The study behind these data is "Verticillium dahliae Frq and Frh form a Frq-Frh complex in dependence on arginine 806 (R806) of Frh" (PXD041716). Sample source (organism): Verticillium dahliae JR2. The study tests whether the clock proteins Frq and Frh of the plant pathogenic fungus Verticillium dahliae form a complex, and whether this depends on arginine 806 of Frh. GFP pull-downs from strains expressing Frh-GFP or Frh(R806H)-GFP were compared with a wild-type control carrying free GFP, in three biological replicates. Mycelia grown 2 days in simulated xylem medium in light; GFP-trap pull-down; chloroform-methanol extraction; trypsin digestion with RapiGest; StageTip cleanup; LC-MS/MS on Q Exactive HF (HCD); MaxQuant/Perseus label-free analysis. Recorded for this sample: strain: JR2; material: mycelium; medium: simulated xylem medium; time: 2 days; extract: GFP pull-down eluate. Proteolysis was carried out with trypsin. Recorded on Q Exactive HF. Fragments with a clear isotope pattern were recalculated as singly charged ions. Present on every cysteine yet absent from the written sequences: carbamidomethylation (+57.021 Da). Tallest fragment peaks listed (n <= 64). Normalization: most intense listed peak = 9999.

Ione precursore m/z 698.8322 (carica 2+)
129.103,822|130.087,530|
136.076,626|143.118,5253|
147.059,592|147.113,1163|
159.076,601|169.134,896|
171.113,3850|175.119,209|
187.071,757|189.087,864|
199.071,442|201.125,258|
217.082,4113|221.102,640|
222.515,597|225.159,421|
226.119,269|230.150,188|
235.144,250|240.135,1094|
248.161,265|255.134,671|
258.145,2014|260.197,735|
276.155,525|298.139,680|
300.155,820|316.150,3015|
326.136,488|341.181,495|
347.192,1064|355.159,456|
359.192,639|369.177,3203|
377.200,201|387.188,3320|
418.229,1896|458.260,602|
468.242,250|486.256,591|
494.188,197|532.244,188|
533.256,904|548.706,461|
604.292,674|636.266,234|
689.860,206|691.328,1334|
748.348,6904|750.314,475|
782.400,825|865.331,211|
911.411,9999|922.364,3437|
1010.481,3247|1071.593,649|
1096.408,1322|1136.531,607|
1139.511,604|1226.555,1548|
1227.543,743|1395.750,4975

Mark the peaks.
y1-H2O+ 129.103
y1-NH3+ 130.087
imm. Y 136.076
a2+ 143.118
y1+ 147.113
int. SA 159.076
b2+ 171.113
int. AD 187.071
int. SE-CO 189.087
int. SE-H2O 199.071
int. SE 217.082
a3+ 230.150
b3-H2O+ 240.135
b3+ 258.145
y2+ 276.155
int. VSE-H2O 298.139
int. VSE 316.150
y3+ 347.192
a4+ 359.192
b4-H2O+ 369.177
b4+ 387.188
y4+ 418.229
a5+ 458.260
b5-H2O+ 468.242
b5+ 486.256
y5+ 533.256
y6+ 604.292
y7+ 691.328
y8+ 748.348
y9+ 911.411
y10+ 1010.481
y11+ 1139.511
y12+ 1226.555

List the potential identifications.
AVSEVYGSADAAEK - secure